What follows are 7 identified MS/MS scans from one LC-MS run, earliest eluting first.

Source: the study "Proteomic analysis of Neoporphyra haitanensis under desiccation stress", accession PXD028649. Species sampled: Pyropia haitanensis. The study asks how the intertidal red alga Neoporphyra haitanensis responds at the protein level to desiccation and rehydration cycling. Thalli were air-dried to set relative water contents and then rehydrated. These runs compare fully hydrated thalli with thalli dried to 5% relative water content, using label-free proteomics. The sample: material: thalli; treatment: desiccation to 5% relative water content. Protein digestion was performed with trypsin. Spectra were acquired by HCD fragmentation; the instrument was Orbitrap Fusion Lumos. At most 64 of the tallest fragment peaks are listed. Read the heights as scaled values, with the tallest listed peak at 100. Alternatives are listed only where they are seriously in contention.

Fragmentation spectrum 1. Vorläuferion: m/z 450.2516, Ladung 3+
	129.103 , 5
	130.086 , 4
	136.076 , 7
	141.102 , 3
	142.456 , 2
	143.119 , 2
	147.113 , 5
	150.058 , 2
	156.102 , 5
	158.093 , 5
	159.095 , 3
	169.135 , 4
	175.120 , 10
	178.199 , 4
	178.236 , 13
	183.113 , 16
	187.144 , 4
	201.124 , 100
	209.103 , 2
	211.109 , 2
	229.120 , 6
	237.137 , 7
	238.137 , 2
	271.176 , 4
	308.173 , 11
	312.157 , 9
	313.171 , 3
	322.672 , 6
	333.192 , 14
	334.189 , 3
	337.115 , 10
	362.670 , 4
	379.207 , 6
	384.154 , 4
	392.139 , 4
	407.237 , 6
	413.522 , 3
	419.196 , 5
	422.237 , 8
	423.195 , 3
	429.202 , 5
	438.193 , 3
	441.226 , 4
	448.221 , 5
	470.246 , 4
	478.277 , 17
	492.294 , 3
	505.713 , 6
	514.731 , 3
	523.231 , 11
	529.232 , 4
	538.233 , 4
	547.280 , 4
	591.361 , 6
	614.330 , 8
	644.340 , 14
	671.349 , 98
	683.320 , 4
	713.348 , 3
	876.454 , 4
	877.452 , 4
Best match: VHAVALNPVDWK
ID confidence: firm
Chemical formula: C63H97N17O16
Monoisotopic mass: 1347.7299 Da
Source protein: Uncharacterized protein (I4F81_009776, A0ACC3CAT5)
Residues: 42-53
Measured neutral mass: 1347.733 Da
Peak assignments:
	129.103 , 5 "y1-H2O"
	130.086 , 4 "y1-NH3"
	136.076 , 7 "n/a"
	141.102 , 3 "n/a"
	142.456 , 2 "n/a"
	143.119 , 2 "n/a"
	147.113 , 5 "y1"
	150.058 , 2 "n/a"
	156.102 , 5 "n/a"
	158.093 , 5 "n/a"
	159.095 , 3 "imm(W)"
	169.135 , 4 "n/a"
	175.120 , 10 "n/a"
	178.199 , 4 "n/a"
	178.236 , 13 "n/a"
	183.113 , 16 "n/a"
	187.144 , 4 "n/a"
	201.124 , 100 "n/a"
	209.103 , 2 "n/a"
	211.109 , 2 "n/a"
	229.120 , 6 "n/a"
	237.137 , 7 "b2"
	238.137 , 2 "n/a"
	271.176 , 4 "n/a"
	308.173 , 11 "b3"
	312.157 , 9 "n/a"
	313.171 , 3 "n/a"
	322.672 , 6 "y5++"
	333.192 , 14 "y2"
	334.189 , 3 "n/a"
	337.115 , 10 "n/a"
	362.670 , 4 "n/a"
	379.207 , 6 "n/a"
	384.154 , 4 "n/a"
	392.139 , 4 "n/a"
	407.237 , 6 "b4"
	413.522 , 3 "n/a"
	419.196 , 5 "n/a"
	422.237 , 8 "n/a"
	423.195 , 3 "n/a"
	429.202 , 5 "n/a"
	438.193 , 3 "n/a"
	441.226 , 4 "n/a"
	448.221 , 5 "y3"
	470.246 , 4 "n/a"
	478.277 , 17 "b5"
	492.294 , 3 "n/a"
	505.713 , 6 "n/a"
	514.731 , 3 "n/a"
	523.231 , 11 "n/a"
	529.232 , 4 "n/a"
	538.233 , 4 "n/a"
	547.280 , 4 "y4"
	591.361 , 6 "b6"
	614.330 , 8 "n/a"
	644.340 , 14 "y5"
	671.349 , 98 "n/a"
	683.320 , 4 "n/a"
	713.348 , 3 "n/a"
	876.454 , 4 "n/a"
	877.452 , 4 "n/a"

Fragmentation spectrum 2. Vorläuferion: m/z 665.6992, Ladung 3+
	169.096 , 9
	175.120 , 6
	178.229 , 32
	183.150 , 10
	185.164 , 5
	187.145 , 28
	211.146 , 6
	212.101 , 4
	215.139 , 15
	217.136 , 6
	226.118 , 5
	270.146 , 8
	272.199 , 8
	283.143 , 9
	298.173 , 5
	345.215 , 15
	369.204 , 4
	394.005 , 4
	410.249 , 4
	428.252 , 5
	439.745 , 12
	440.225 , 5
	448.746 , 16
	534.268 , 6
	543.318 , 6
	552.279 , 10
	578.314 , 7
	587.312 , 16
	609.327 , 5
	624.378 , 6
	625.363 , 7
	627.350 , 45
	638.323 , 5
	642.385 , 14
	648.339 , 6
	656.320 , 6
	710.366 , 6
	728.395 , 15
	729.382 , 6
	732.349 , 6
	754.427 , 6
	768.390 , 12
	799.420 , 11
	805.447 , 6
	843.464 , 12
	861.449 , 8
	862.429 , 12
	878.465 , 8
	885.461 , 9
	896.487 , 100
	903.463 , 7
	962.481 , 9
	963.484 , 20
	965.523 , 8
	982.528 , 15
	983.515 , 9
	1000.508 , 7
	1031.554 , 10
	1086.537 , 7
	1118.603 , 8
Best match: TLTLNVEQTVPATPGQPTK
ID confidence: good
Chemical formula: C87H147N23O30
Monoisotopic mass: 1994.0684 Da
Source protein: Uncharacterized protein (I4F81_002967, A0ACC3BR16)
Residues: 563-581
Measured neutral mass: 1994.076 Da
Peak assignments:
	169.096 , 9 "PA internal"
	175.120 , 6 "n/a"
	178.229 , 32 "n/a"
	183.150 , 10 "n/a"
	185.164 , 5 "n/a"
	187.145 , 28 "a2"
	211.146 , 6 "n/a"
	212.101 , 4 "n/a"
	215.139 , 15 "b2"
	217.136 , 6 "n/a"
	226.118 , 5 "QP internal"
	270.146 , 8 "PAT internal"
	272.199 , 8 "n/a"
	283.143 , 9 "PGQ internal"
	298.173 , 5 "b3-H2O"
	345.215 , 15 "y3"
	369.204 , 4 "n/a"
	394.005 , 4 "n/a"
	410.249 , 4 "n/a"
	428.252 , 5 "TLNV internal"
	439.745 , 12 "y9-H2O++"
	440.225 , 5 "n/a"
	448.746 , 16 "y9++"
	534.268 , 6 "n/a"
	543.318 , 6 "b5"
	552.279 , 10 "PATPGQ internal"
	578.314 , 7 "n/a"
	587.312 , 16 "n/a"
	609.327 , 5 "y6-H2O"
	624.378 , 6 "b6-H2O"
	625.363 , 7 "b6-NH3"
	627.350 , 45 "y6"
	638.323 , 5 "n/a"
	642.385 , 14 "b6"
	648.339 , 6 "n/a"
	656.320 , 6 "n/a"
	710.366 , 6 "n/a"
	728.395 , 15 "y7"
	729.382 , 6 "n/a"
	732.349 , 6 "n/a"
	754.427 , 6 "n/a"
	768.390 , 12 "n/a"
	799.420 , 11 "n/a"
	805.447 , 6 "n/a"
	843.464 , 12 "n/a"
	861.449 , 8 "n/a"
	862.429 , 12 "n/a"
	878.465 , 8 "y9-H2O"
	885.461 , 9 "n/a"
	896.487 , 100 "y9"
	903.463 , 7 "n/a"
	962.481 , 9 "n/a"
	963.484 , 20 "n/a"
	965.523 , 8 "n/a"
	982.528 , 15 "b9-H2O"
	983.515 , 9 "b9-NH3"
	1000.508 , 7 "n/a"
	1031.554 , 10 "n/a"
	1086.537 , 7 "n/a"
	1118.603 , 8 "n/a"

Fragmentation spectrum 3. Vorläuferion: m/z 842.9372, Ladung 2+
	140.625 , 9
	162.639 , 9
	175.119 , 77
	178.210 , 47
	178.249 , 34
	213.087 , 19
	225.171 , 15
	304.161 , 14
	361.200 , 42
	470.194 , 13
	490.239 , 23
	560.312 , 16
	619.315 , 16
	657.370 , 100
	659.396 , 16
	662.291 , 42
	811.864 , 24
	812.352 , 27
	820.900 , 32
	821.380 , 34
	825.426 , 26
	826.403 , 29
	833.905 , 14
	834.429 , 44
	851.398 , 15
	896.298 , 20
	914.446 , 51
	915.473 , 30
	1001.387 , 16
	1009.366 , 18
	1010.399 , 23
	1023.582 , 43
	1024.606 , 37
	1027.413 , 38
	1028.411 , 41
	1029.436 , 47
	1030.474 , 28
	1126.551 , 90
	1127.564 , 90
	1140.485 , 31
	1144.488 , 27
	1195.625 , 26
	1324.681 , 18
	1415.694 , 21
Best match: RLPTEVLVDGDEWR
ID confidence: good
Chemical formula: C74H117N21O24
Monoisotopic mass: 1683.8580 Da
Source protein: Uncharacterized protein (I4F81_002914, A0ACC3BQP7)
Residues: 477-490
Measured neutral mass: 1683.860 Da
Peak assignments:
	140.625 , 9 "n/a"
	162.639 , 9 "n/a"
	175.119 , 77 "y1"
	178.210 , 47 "n/a"
	178.249 , 34 "n/a"
	213.087 , 19 "n/a"
	225.171 , 15 "n/a"
	304.161 , 14 "n/a"
	361.200 , 42 "y2"
	470.194 , 13 "n/a"
	490.239 , 23 "y3"
	560.312 , 16 "n/a"
	619.315 , 16 "n/a"
	657.370 , 100 "n/a"
	659.396 , 16 "n/a"
	662.291 , 42 "y5"
	811.864 , 24 "n/a"
	812.352 , 27 "n/a"
	820.900 , 32 "n/a"
	821.380 , 34 "n/a"
	825.426 , 26 "n/a"
	826.403 , 29 "n/a"
	833.905 , 14 "n/a"
	834.429 , 44 "precursor-NH3++"
	851.398 , 15 "n/a"
	896.298 , 20 "n/a"
	914.446 , 51 "n/a"
	915.473 , 30 "n/a"
	1001.387 , 16 "n/a"
	1009.366 , 18 "n/a"
	1010.399 , 23 "n/a"
	1023.582 , 43 "b9"
	1024.606 , 37 "n/a"
	1027.413 , 38 "n/a"
	1028.411 , 41 "n/a"
	1029.436 , 47 "n/a"
	1030.474 , 28 "n/a"
	1126.551 , 90 "n/a"
	1127.564 , 90 "n/a"
	1140.485 , 31 "n/a"
	1144.488 , 27 "n/a"
	1195.625 , 26 "b11"
	1324.681 , 18 "b12"
	1415.694 , 21 "y12"

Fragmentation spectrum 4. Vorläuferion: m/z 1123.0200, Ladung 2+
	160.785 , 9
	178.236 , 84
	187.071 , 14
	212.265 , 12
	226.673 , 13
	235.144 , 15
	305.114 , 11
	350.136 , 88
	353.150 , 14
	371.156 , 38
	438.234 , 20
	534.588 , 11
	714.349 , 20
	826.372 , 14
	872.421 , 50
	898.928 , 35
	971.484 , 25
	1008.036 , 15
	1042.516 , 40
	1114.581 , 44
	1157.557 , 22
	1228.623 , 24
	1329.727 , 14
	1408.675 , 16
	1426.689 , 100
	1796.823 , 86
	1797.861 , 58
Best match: GEYVPGSEPTADAVGTFEAGYK
ID confidence: good
Chemical formula: C100H145N23O36
Monoisotopic mass: 2244.0223 Da
Measured neutral mass: 2244.025 Da
Peak assignments:
	160.785 , 9 "n/a"
	178.236 , 84 "n/a"
	187.071 , 14 "b2"
	212.265 , 12 "n/a"
	226.673 , 13 "n/a"
	235.144 , 15 "n/a"
	305.114 , 11 "n/a"
	350.136 , 88 "b3"
	353.150 , 14 "n/a"
	371.156 , 38 "PGSE internal"
	438.234 , 20 "y4"
	534.588 , 11 "n/a"
	714.349 , 20 "y6"
	826.372 , 14 "n/a"
	872.421 , 50 "y8"
	898.928 , 35 "y18++"
	971.484 , 25 "y9"
	1008.036 , 15 "n/a"
	1042.516 , 40 "y10"
	1114.581 , 44 "n/a"
	1157.557 , 22 "y11"
	1228.623 , 24 "n/a"
	1329.727 , 14 "n/a"
	1408.675 , 16 "y14-H2O"
	1426.689 , 100 "y14"
	1796.823 , 86 "y18"
	1797.861 , 58 "n/a"

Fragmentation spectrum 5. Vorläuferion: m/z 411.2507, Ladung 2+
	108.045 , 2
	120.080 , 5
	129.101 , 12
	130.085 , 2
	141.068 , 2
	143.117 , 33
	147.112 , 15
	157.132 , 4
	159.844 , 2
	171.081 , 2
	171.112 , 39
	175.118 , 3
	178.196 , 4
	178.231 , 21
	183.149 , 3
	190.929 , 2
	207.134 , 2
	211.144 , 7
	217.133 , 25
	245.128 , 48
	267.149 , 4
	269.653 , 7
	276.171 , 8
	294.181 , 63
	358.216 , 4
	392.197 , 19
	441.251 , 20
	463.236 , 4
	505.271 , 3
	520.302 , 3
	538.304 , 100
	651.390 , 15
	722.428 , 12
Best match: VAIPFFK
ID confidence: firm
Chemical formula: C43H64N8O8
Monoisotopic mass: 820.4847 Da
Source protein: Uncharacterized protein (I4F81_012622, A0ACC3CJL4)
Residues: 332-338
Measured neutral mass: 820.487 Da
Peak assignments:
	108.045 , 2 "n/a"
	120.080 , 5 "imm(F)"
	129.101 , 12 "y1-H2O"
	130.085 , 2 "y1-NH3"
	141.068 , 2 "n/a"
	143.117 , 33 "a2"
	147.112 , 15 "y1"
	157.132 , 4 "n/a"
	159.844 , 2 "n/a"
	171.081 , 2 "n/a"
	171.112 , 39 "b2"
	175.118 , 3 "n/a"
	178.196 , 4 "n/a"
	178.231 , 21 "n/a"
	183.149 , 3 "IP-CO internal"
	190.929 , 2 "n/a"
	207.134 , 2 "n/a"
	211.144 , 7 "IP internal"
	217.133 , 25 "PF-CO internal"
	245.128 , 48 "PF internal"
	267.149 , 4 "n/a"
	269.653 , 7 "y4++"
	276.171 , 8 "y2-H2O"
	294.181 , 63 "y2"
	358.216 , 4 "IPF internal"
	392.197 , 19 "PFF internal"
	441.251 , 20 "y3"
	463.236 , 4 "n/a"
	505.271 , 3 "n/a"
	520.302 , 3 "n/a"
	538.304 , 100 "y4"
	651.390 , 15 "y5"
	722.428 , 12 "y6"

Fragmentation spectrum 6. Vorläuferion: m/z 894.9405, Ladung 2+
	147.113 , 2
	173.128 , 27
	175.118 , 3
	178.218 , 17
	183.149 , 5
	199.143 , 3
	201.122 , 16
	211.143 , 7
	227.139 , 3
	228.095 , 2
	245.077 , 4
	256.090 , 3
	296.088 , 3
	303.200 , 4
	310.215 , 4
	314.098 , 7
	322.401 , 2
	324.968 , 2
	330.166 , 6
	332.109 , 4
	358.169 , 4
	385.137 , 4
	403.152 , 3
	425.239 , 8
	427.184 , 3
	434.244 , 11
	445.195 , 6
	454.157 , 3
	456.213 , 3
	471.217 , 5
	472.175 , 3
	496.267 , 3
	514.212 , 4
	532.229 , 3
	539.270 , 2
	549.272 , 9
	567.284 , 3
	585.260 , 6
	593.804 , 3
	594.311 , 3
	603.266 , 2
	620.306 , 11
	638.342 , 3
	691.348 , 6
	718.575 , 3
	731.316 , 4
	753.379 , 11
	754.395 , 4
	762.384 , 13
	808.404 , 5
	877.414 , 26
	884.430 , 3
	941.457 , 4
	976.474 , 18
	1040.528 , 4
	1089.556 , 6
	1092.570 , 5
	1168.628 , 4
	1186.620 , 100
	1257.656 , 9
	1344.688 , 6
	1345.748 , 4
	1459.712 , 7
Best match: SLEDSAPLVDAAADMGVK
ID confidence: firm
Chemical formula: C75H125N19O29S
Monoisotopic mass: 1787.8611 Da
Source protein: Uncharacterized protein (I4F81_000227, A0ACC3BI61)
Residues: 437-454
Measured neutral mass: 1787.866 Da
Peak assignments:
	147.113 , 2 "y1"
	173.128 , 27 "a2"
	175.118 , 3 "n/a"
	178.218 , 17 "n/a"
	183.149 , 5 "PL-CO internal"
	199.143 , 3 "n/a"
	201.122 , 16 "b2"
	211.143 , 7 "PL internal"
	227.139 , 3 "n/a"
	228.095 , 2 "n/a"
	245.077 , 4 "ED internal"
	256.090 , 3 "n/a"
	296.088 , 3 "n/a"
	303.200 , 4 "y3"
	310.215 , 4 "PLV internal"
	314.098 , 7 "EDS-H2O internal"
	322.401 , 2 "n/a"
	324.968 , 2 "n/a"
	330.166 , 6 "b3"
	332.109 , 4 "EDS internal"
	358.169 , 4 "n/a"
	385.137 , 4 "n/a"
	403.152 , 3 "n/a"
	425.239 , 8 "PLVD internal"
	427.184 , 3 "b4-H2O"
	434.244 , 11 "y4"
	445.195 , 6 "b4"
	454.157 , 3 "n/a"
	456.213 , 3 "n/a"
	471.217 , 5 "n/a"
	472.175 , 3 "n/a"
	496.267 , 3 "n/a"
	514.212 , 4 "b5-H2O"
	532.229 , 3 "b5"
	539.270 , 2 "n/a"
	549.272 , 9 "y5"
	567.284 , 3 "n/a"
	585.260 , 6 "b6-H2O"
	593.804 , 3 "y12++"
	594.311 , 3 "y12++ 13C"
	603.266 , 2 "b6"
	620.306 , 11 "y6"
	638.342 , 3 "n/a"
	691.348 , 6 "y7"
	718.575 , 3 "n/a"
	731.316 , 4 "n/a"
	753.379 , 11 "n/a"
	754.395 , 4 "n/a"
	762.384 , 13 "y8"
	808.404 , 5 "n/a"
	877.414 , 26 "y9"
	884.430 , 3 "n/a"
	941.457 , 4 "n/a"
	976.474 , 18 "y10"
	1040.528 , 4 "n/a"
	1089.556 , 6 "y11"
	1092.570 , 5 "n/a"
	1168.628 , 4 "n/a"
	1186.620 , 100 "y12"
	1257.656 , 9 "y13"
	1344.688 , 6 "y14"
	1345.748 , 4 "n/a"
	1459.712 , 7 "y15"

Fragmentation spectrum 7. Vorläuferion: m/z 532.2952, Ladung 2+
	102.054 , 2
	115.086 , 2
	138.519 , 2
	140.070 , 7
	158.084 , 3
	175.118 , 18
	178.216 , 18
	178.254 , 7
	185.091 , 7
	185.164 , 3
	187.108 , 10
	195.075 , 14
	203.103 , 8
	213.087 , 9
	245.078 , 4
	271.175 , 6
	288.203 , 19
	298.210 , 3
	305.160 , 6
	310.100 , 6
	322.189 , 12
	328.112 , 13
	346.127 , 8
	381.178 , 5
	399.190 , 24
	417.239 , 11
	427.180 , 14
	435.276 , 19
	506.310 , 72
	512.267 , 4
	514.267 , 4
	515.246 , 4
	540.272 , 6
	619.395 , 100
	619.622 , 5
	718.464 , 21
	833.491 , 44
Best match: ETDVLALFR
ID confidence: firm
Chemical formula: C48H78N12O15
Monoisotopic mass: 1062.5710 Da
Measured neutral mass: 1062.576 Da
Peak assignments:
	102.054 , 2 "a1"
	115.086 , 2 "n/a"
	138.519 , 2 "n/a"
	140.070 , 7 "n/a"
	158.084 , 3 "n/a"
	175.118 , 18 "y1"
	178.216 , 18 "n/a"
	178.254 , 7 "n/a"
	185.091 , 7 "n/a"
	185.164 , 3 "n/a"
	187.108 , 10 "n/a"
	195.075 , 14 "n/a"
	203.103 , 8 "a2"
	213.087 , 9 "b2-H2O"
	245.078 , 4 "n/a"
	271.175 , 6 "n/a"
	288.203 , 19 "n/a"
	298.210 , 3 "n/a"
	305.160 , 6 "y2-NH3"
	310.100 , 6 "n/a"
	322.189 , 12 "y2"
	328.112 , 13 "b3-H2O"
	346.127 , 8 "b3"
	381.178 , 5 "n/a"
	399.190 , 24 "n/a"
	417.239 , 11 "n/a"
	427.180 , 14 "b4-H2O"
	435.276 , 19 "y3"
	506.310 , 72 "y4"
	512.267 , 4 "n/a"
	514.267 , 4 "n/a"
	515.246 , 4 "n/a"
	540.272 , 6 "b5-H2O"
	619.395 , 100 "y5"
	619.622 , 5 "n/a"
	718.464 , 21 "y6"
	833.491 , 44 "y7"